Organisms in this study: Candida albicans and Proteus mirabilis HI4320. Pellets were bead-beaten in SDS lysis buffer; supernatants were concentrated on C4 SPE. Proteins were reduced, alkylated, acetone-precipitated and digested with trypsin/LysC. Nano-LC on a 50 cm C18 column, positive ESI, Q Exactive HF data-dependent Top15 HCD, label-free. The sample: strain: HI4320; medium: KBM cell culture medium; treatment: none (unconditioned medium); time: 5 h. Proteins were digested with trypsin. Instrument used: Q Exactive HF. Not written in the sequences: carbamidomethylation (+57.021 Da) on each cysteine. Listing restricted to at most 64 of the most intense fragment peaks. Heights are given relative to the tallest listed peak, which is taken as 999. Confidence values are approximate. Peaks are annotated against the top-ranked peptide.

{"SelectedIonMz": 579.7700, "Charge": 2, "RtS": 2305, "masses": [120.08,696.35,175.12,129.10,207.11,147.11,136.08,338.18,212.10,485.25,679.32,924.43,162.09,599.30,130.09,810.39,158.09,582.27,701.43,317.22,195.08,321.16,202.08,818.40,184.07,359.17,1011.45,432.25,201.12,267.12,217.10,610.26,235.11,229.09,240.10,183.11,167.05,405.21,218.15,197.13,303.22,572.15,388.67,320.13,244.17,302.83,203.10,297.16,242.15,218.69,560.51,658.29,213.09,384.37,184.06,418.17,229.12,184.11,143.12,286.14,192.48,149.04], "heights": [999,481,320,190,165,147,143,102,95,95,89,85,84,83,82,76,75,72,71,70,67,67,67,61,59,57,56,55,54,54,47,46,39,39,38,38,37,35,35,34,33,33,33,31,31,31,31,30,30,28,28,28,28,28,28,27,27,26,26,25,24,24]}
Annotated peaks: 175.12 y1 +R; 338.18 y2 +Y; 485.25 y3 +F; 599.30 y4 +N; 696.35 y5 +P; 810.39 y6 +N; 924.43 y7 +N; 235.11 b2 +FS; 158.09 y1-NH3; 582.27 y4-NH3; 679.32 y5-NH3; 217.10 b2-H2O; 207.11 a2; 321.16 a3; 184.07 int SN-H2O; 184.11 int NP-CO; 202.08 int SN; 212.10 int NP; 229.09 int NN; 359.17 int PNF; 120.08 imm(F); 136.08 imm(Y)
Plausible peptides:
  FSNNPNFYR	confident, 99%
Error: +0.0 ppm | Intensity explained: 64% | Backbone bonds with an ion: 7 of 8 | Protein: Peptidyl-tRNA hydrolase (pth, B4EVR1) | Protein's organism: Proteus mirabilis | Measured neutral mass: 1157.525 Da